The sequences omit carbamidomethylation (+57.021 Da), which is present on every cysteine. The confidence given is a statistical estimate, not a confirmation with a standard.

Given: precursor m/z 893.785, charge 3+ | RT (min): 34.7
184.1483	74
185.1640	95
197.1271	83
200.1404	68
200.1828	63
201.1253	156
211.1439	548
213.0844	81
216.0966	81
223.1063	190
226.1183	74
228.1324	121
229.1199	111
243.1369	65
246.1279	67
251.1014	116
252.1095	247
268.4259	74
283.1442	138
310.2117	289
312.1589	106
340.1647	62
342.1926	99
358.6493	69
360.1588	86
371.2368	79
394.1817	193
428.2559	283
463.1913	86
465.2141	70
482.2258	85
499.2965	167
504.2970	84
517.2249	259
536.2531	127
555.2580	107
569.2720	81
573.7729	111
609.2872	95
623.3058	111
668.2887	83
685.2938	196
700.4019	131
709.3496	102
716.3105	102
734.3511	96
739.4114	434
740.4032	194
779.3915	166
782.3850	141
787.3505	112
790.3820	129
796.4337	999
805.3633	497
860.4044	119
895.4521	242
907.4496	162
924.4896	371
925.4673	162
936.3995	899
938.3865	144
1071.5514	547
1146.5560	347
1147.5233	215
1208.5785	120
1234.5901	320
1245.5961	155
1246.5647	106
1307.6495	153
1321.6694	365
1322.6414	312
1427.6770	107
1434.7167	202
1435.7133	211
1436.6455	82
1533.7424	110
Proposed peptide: HNPGGPSSAMPLVLSYFQGPE[Methyl]AGPVR - 90%
Theoretical neutral mass: 2678.3275 Da; Cleavages seen: 14 of 25; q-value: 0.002; Protein's organism: Mus musculus; Residues the ladder does not order: H1-N2, P3-A9, S15-Y16, P20-E21, P24-R26
Fragment ions:
mz,ion
197.1271,PV internal
201.1253,LS internal
211.1439,PL internal
223.1063,SY-CO internal
226.1183,AGP internal
251.1014,SY internal
252.1095,b2
310.2117,PLV internal
371.2368,y3
394.1817,b9-H2O++
428.2559,y4
499.2965,y5
517.2249,b11++
573.7729,b12++
623.3058,b13++
709.3496,y13-NH3++
716.3105,b8-H2O
739.4114,y7
779.3915,y8-NH3
787.3505,b9-H2O
796.4337,y8
805.3633,b9
907.4496,y9-NH3
924.4896,y9
936.3995,b10
1071.5514,y10
1146.5560,b12
1245.5961,b13
1321.6694,y12
1434.7167,y13
1435.7133,y13 isotope

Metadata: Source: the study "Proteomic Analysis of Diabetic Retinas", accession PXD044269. Species of origin: Mus musculus. Sample details: strain: C57BL/6J; material: retina; extract: global proteome (no glycan enrichment). The peptides result from digestion with trypsin. Fragmentation: HCD; instrument: LTQ Orbitrap Velos.